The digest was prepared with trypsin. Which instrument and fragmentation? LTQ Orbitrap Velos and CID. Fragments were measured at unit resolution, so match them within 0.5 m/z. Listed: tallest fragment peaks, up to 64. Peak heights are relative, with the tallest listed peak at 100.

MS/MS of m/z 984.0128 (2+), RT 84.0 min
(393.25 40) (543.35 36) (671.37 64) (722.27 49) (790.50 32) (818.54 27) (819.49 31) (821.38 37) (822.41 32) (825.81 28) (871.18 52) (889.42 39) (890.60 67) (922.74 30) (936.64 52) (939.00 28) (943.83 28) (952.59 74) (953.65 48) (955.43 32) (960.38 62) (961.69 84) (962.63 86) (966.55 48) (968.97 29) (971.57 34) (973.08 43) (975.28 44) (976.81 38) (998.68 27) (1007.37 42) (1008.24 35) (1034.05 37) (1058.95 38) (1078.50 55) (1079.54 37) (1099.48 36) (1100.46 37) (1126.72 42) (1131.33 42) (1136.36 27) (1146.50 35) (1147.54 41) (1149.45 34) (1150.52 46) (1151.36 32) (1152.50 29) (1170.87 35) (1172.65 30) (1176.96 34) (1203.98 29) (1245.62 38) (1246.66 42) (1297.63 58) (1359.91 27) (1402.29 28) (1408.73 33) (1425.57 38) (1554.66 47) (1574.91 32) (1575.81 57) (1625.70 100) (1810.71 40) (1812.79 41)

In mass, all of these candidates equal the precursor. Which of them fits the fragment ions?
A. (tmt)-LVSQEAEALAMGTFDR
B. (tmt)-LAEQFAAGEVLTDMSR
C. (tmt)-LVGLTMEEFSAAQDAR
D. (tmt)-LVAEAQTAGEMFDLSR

The peptide is (tmt)-LAEQFAAGEVLTDMSR (B).

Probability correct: 99%
Fragment matches: 671.37 is b4, 960.38 is b7, 1078.50 is y10, 722.27 is y6, 975.28 is p-H2O²⁺, 1007.37 is y9, 393.25 is y3, 889.42 is b6, 1245.62 is b10, 821.38 is y7, 1079.54 is y10 isotope, 543.35 is b3, 1146.50 is b9, 1149.45 is y11, 818.54 is b5